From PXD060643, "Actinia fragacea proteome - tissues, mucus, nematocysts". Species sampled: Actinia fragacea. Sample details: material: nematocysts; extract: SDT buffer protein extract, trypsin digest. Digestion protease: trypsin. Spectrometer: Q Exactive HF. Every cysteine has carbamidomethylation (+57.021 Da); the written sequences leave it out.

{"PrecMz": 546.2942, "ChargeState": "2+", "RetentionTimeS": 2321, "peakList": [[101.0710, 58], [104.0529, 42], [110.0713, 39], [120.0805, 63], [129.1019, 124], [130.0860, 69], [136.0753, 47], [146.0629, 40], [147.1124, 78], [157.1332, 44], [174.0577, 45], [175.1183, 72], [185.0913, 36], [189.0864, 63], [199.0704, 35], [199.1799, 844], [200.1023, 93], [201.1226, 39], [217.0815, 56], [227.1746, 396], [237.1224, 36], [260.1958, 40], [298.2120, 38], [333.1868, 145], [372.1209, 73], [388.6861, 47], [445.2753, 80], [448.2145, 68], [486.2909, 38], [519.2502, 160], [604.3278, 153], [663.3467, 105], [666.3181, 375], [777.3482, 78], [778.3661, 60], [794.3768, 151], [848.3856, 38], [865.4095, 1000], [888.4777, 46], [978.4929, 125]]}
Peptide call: LLAQFADSAR (prob. 99%)
Molecular formula: C48H78N14O15
Precursor error: -3.0 ppm
Observed mass: 1090.574 Da
Order not shown by the fragments: S8-A9
Ions assigned:
  175.1183 y1
  333.1868 y3
  448.2145 y4
  519.2502 y5
  666.3181 y6
  794.3768 y7
  865.4095 y8
  978.4929 y9
  227.1746 b2
  298.2120 b3
  777.3482 y7-NH3
  388.6861 y7-H2O++
  848.3856 y8-NH3
  199.1799 a2
  200.1023 internal AQ
  101.0710 imm Q
  120.0805 imm F